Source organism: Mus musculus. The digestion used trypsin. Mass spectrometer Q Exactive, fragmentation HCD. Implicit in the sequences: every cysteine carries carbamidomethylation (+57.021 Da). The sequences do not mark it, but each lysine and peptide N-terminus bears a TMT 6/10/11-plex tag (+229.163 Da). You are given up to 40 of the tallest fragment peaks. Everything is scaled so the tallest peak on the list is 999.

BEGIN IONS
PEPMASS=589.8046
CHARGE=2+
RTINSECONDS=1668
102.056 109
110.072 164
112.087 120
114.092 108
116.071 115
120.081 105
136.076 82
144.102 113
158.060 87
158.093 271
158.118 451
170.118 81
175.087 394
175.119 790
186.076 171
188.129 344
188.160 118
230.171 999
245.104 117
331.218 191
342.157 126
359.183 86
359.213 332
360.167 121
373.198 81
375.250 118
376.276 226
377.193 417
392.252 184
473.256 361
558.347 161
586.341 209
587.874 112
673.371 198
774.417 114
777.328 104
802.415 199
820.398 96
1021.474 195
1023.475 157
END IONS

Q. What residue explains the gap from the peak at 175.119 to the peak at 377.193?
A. The two peaks differ by 202.074; this matches tryptophan (W) with oxidation, residue mass 202.074.

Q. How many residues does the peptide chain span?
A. The peptide is 7 residues long.

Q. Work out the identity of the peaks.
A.
  230.17 tag ion
  175.12 y1
  377.19 y2
  473.26 b2
  359.21 b1
  158.09 y1-NH3
  586.34 b3
  802.42 b5
  673.37 b4
  331.22 a1
  558.35 a3
  360.17 y2-NH3
  112.09 imm R-NH3
  774.42 a5
  102.06 imm E
  820.40 y6
  359.18 y2-H2O

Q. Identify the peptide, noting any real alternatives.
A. ENISEW(+15.99)R
Chance of being right: 0.90

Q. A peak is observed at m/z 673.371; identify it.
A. The ion at m/z 673.371 is b4, corresponding to the first 4 residues (ENIS), charge 1+.